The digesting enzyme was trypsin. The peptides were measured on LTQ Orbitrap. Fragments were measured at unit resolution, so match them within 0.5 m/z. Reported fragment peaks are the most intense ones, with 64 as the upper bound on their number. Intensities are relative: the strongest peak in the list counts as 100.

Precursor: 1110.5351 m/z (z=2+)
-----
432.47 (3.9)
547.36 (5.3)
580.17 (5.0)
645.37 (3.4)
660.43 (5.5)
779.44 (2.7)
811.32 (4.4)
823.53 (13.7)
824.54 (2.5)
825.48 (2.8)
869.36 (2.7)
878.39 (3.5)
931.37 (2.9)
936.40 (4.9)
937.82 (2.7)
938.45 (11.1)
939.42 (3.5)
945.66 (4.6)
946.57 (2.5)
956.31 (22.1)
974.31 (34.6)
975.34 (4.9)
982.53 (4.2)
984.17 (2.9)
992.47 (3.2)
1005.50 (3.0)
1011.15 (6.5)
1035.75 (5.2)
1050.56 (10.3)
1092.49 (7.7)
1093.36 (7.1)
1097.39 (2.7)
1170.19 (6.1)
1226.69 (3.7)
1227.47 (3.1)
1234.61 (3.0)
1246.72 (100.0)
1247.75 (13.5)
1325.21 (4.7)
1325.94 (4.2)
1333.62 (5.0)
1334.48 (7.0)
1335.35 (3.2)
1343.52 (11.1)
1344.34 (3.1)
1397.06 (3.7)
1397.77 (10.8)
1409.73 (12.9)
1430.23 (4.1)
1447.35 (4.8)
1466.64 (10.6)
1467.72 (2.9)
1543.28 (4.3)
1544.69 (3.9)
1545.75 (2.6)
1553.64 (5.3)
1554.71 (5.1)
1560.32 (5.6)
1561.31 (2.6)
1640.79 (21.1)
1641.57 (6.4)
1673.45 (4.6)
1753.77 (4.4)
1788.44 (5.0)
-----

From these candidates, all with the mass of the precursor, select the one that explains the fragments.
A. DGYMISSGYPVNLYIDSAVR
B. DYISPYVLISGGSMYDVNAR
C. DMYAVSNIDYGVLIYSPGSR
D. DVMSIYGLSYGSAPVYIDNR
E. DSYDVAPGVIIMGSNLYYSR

The answer is A. The b and y ion matches total 20 for A, 0 for B, 5 for C, 3 for D and 2 for E.

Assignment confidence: very strong, 99%
Ion assignments:
y5 547.36
y6 660.43
y7 823.53
y8 936.40
y9 1050.56
y11 1246.72
y12 1409.73
y13 1466.64
y14 1553.64
y15 1640.79
y16 1753.77
b5 580.17
b8 811.32
b9 974.31
b13 1397.77
b9-H2O 956.31
y7 13C 824.54
b9 13C 975.34
y11 13C 1247.75
y13 13C 1467.72
y14 13C 1554.71